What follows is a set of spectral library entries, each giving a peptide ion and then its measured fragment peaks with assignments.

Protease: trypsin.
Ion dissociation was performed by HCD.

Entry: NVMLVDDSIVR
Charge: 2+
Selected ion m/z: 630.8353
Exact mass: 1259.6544
| Ion m/z | rel. int. | ion |
| ----- | ----- | ----- |
| 116.393 | 2.3 |  |
| 120.081 | 2.3 |  |
| 127.087 | 2.3 |  |
| 129.102 | 10.2 |  |
| 130.065 | 2.1 |  |
| 131.118 | 8.5 |  |
| 136.076 | 2.2 |  |
| 141.102 | 5.0 |  |
| 143.081 | 2.6 |  |
| 147.113 | 2.6 |  |
| 159.092 | 2.5 |  |
| 169.097 | 6.9 |  |
| 175.119 | 8.9 | y1 |
| 178.321 | 4.5 |  |
| 185.165 | 3.6 | LV-CO internal |
| 186.087 | 3.4 |  |
| 186.124 | 69.8 | a2 |
| 213.160 | 3.0 | LV internal |
| 214.118 | 43.3 | b2 |
| 214.155 | 3.5 |  |
| 217.137 | 8.2 | ML-CO internal |
| 225.123 | 7.1 |  |
| 242.150 | 30.6 |  |
| 242.186 | 2.6 |  |
| 245.132 | 6.0 | ML internal |
| 274.187 | 2.2 | y2 |
| 278.153 | 4.0 |  |
| 317.164 | 3.1 | a3 |
| 328.133 | 2.6 | b3-NH3 |
| 345.159 | 26.6 | b3 |
| 355.234 | 4.0 |  |
| 372.151 | 3.8 |  |
| 373.154 | 4.0 |  |
| 407.196 | 2.5 |  |
| 434.218 | 2.2 |  |
| 458.243 | 5.8 | b4 |
| 474.303 | 15.8 | y4 |
| 506.264 | 4.6 |  |
| 533.286 | 2.6 |  |
| 561.278 | 4.7 |  |
| 564.795 | 5.0 |  |
| 589.330 | 15.9 | y5 |
| 590.308 | 19.0 |  |
| 619.348 | 6.9 |  |
| 660.341 | 2.2 |  |
| 661.345 | 3.3 |  |
| 674.362 | 3.1 |  |
| 704.357 | 34.5 | y6 |
| 705.335 | 13.8 |  |
| 718.416 | 3.9 |  |
| 774.429 | 3.0 |  |
| 802.406 | 3.1 |  |
| 803.425 | 64.1 | y7 |
| 805.407 | 4.4 |  |
| 847.483 | 2.8 |  |
| 905.450 | 29.3 |  |
| 916.509 | 59.9 | y8 |
| 974.468 | 2.2 |  |
| 1003.541 | 3.8 |  |
| 1018.534 | 48.5 |  |
| 1047.549 | 100.0 | y9 |
| 1087.538 | 2.2 |  |
| 1129.567 | 4.3 |  |
| 1156.601 | 7.4 |  |
END
Assignment confidence: firm

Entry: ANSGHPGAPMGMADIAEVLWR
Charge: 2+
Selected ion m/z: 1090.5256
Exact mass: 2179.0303
| Ion m/z | rel. int. | ion |
| ----- | ----- | ----- |
| 164.082 | 3.6 |  |
| 167.092 | 1.8 |  |
| 175.119 | 5.1 | y1 |
| 178.318 | 21.0 |  |
| 190.423 | 3.1 |  |
| 190.535 | 2.8 |  |
| 226.118 | 2.4 | PGA internal |
| 235.119 | 2.8 | HP internal |
| 276.130 | 4.0 |  |
| 278.124 | 2.3 |  |
| 282.119 | 2.7 | SGH internal |
| 361.197 | 2.7 | y2 |
| 396.163 | 1.9 | NSGH internal |
| 421.194 | 2.7 |  |
| 422.178 | 5.7 |  |
| 439.205 | 38.2 | a5 |
| 449.189 | 2.5 | b5-H2O |
| 450.172 | 4.1 | b5-NH3 |
| 467.199 | 69.7 | b5 |
| 474.282 | 3.7 | y3 |
| 564.252 | 3.7 | b6 |
| 573.350 | 7.7 | y4 |
| 603.262 | 1.9 | b7-H2O |
| 621.273 | 6.7 | b7 |
| 664.316 | 11.9 | a8 |
| 692.310 | 33.0 | b8 |
| 702.391 | 1.9 | y5 |
| 719.354 | 3.9 |  |
| 744.869 | 5.8 | y13^2+ |
| 773.429 | 5.3 | y6 |
| 828.336 | 2.3 |  |
| 857.426 | 22.2 | y16^2+ |
| 886.513 | 19.4 | y7 |
| 888.442 | 3.0 |  |
| 916.949 | 3.3 | y17-H2O^2+ |
| 917.452 | 4.3 | y17-H2O^2+ isotope |
| 920.402 | 2.6 | b10 |
| 920.490 | 2.1 |  |
| 925.955 | 3.8 | y17^2+ |
| 954.466 | 1.9 | y18^2+ |
| 954.967 | 3.1 | y18^2+ isotope |
| 997.981 | 4.0 | y19^2+ |
| 1001.541 | 3.5 | y8 |
| 1035.511 | 2.0 |  |
| 1055.506 | 2.0 |  |
| 1072.578 | 6.9 | y9 |
| 1081.517 | 3.3 | precursor-H2O^2+ |
| 1082.016 | 6.8 | precursor-NH3^2+ |
| 1108.466 | 1.8 | b12 |
| 1202.473 | 1.7 |  |
| 1203.618 | 2.4 | y10 |
| 1260.637 | 8.4 | y11 |
| 1294.529 | 7.0 | b14 |
| 1391.677 | 2.8 | y12 |
| 1393.670 | 1.9 |  |
| 1407.610 | 2.2 | b15 |
| 1470.714 | 2.0 | y13-H2O |
| 1488.731 | 55.7 | y13 |
| 1559.766 | 6.4 | y14 |
| 1607.689 | 2.5 | b17 |
| 1616.788 | 11.0 | y15 |
| 1706.761 | 2.5 | b18 |
| 1713.841 | 100.0 | y16 |
| 1819.835 | 2.0 | b19 |
END
Assignment confidence: firm

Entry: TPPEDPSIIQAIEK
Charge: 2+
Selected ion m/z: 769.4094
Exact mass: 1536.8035
| Ion m/z | rel. int. | ion |
| ----- | ----- | ----- |
| 129.102 | 5.0 | y1-H2O |
| 136.076 | 4.1 |  |
| 147.113 | 6.7 | y1 |
| 148.854 | 2.9 |  |
| 155.081 | 3.2 |  |
| 171.113 | 60.2 | a2 |
| 178.315 | 3.7 |  |
| 178.322 | 2.9 |  |
| 185.165 | 4.9 |  |
| 199.108 | 37.5 | b2 |
| 199.180 | 7.0 | II-CO internal |
| 213.160 | 2.9 |  |
| 227.102 | 6.2 | PE internal |
| 227.175 | 5.5 | II internal |
| 242.150 | 2.7 | IQ internal |
| 249.160 | 5.3 |  |
| 258.145 | 6.1 | y2-H2O |
| 276.155 | 9.2 | y2 |
| 278.150 | 2.7 | b3-H2O |
| 296.160 | 3.0 | b3 |
| 324.155 | 3.4 | PPE internal |
| 342.129 | 18.2 | PED internal |
| 389.240 | 4.4 | y3 |
| 425.203 | 3.7 | b4 |
| 439.182 | 18.9 | PPED internal |
| 460.276 | 7.1 | y4 |
| 522.219 | 2.7 | b5-H2O |
| 524.769 | 3.6 |  |
| 540.230 | 17.1 | b5 |
| 588.335 | 10.2 | y5 |
| 610.356 | 4.7 | PSIIQA internal |
| 611.424 | 3.6 |  |
| 639.298 | 3.8 | PEDPSI internal |
| 670.359 | 22.6 | y12^2+ |
| 701.419 | 12.0 | y6 |
| 718.885 | 93.1 | y13^2+ |
| 723.440 | 3.8 |  |
| 726.393 | 5.3 |  |
| 726.450 | 3.0 |  |
| 736.350 | 2.8 |  |
| 752.378 | 5.0 |  |
| 760.402 | 4.8 | precursor-H2O^2+ |
| 814.502 | 3.0 | y7 |
| 837.399 | 5.3 | b8 |
| 880.440 | 3.6 |  |
| 901.535 | 4.0 | y8 |
| 907.452 | 6.3 |  |
| 951.479 | 6.2 |  |
| 998.587 | 76.3 | y9 |
| 1006.519 | 3.9 |  |
| 1040.526 | 5.6 |  |
| 1048.528 | 3.4 |  |
| 1064.561 | 5.7 |  |
| 1113.614 | 20.1 | y10 |
| 1131.580 | 3.4 |  |
| 1149.578 | 3.4 | b11 |
| 1161.614 | 3.0 |  |
| 1193.604 | 3.7 |  |
| 1242.654 | 11.5 | y11 |
| 1256.614 | 3.0 |  |
| 1260.630 | 3.0 |  |
| 1262.653 | 2.8 | b12 |
| 1327.649 | 5.6 |  |
| 1339.708 | 100.0 | y12 |
END
Assignment confidence: firm

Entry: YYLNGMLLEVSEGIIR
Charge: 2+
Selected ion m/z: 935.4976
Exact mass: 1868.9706
| Ion m/z | rel. int. | ion |
| ----- | ----- | ----- |
| 159.091 | 11.0 |  |
| 171.113 | 24.0 | GI internal |
| 171.149 | 7.1 |  |
| 175.119 | 13.5 | y1 |
| 178.314 | 11.3 |  |
| 178.321 | 28.0 |  |
| 185.164 | 7.2 |  |
| 187.144 | 9.3 |  |
| 199.144 | 6.7 |  |
| 212.103 | 9.1 |  |
| 226.118 | 9.9 |  |
| 228.134 | 6.3 | LN internal |
| 270.181 | 24.0 |  |
| 272.124 | 5.9 |  |
| 285.155 | 8.8 | LNG internal |
| 288.203 | 6.6 | y2 |
| 299.139 | 69.6 | a2 |
| 303.112 | 9.3 | NGM internal |
| 311.171 | 6.3 |  |
| 327.134 | 54.1 | b2 |
| 339.203 | 7.4 |  |
| 369.249 | 5.2 |  |
| 391.197 | 5.1 | YLN internal |
| 399.169 | 7.6 |  |
| 416.196 | 7.7 | LNGM internal |
| 419.348 | 6.4 |  |
| 440.218 | 9.3 | b3 |
| 458.308 | 19.8 | y4 |
| 512.253 | 5.4 |  |
| 534.238 | 6.4 |  |
| 587.353 | 8.0 | y5 |
| 594.255 | 11.5 | b5-NH3 |
| 674.383 | 39.2 | y6 |
| 675.317 | 4.9 |  |
| 725.297 | 9.6 | b6-NH3 |
| 731.367 | 12.5 |  |
| 773.451 | 47.9 | y7 |
| 834.519 | 7.7 |  |
| 844.451 | 14.4 |  |
| 884.483 | 7.2 | y8-H2O |
| 902.493 | 81.6 | y8 |
| 959.478 | 25.2 |  |
| 967.532 | 5.3 |  |
| 1015.577 | 100.0 | y9 |
| 1068.578 | 6.4 |  |
| 1072.562 | 15.1 |  |
| 1073.646 | 5.7 |  |
| 1128.660 | 95.5 | y10 |
| 1143.598 | 7.8 |  |
| 1172.713 | 11.7 |  |
| 1188.658 | 9.7 |  |
| 1189.663 | 17.9 |  |
| 1200.620 | 18.2 |  |
| 1259.700 | 25.4 | y11 |
| 1267.560 | 5.5 |  |
| 1316.721 | 60.7 | y12 |
| 1319.780 | 13.7 |  |
| 1413.740 | 10.1 | y13-NH3 |
| 1415.714 | 6.1 |  |
| 1430.763 | 67.6 | y13 |
| 1441.732 | 5.7 |  |
| 1526.822 | 8.4 | y14-NH3 |
| 1543.847 | 30.8 | y14 |
| 1579.811 | 13.8 |  |
END
Assignment confidence: firm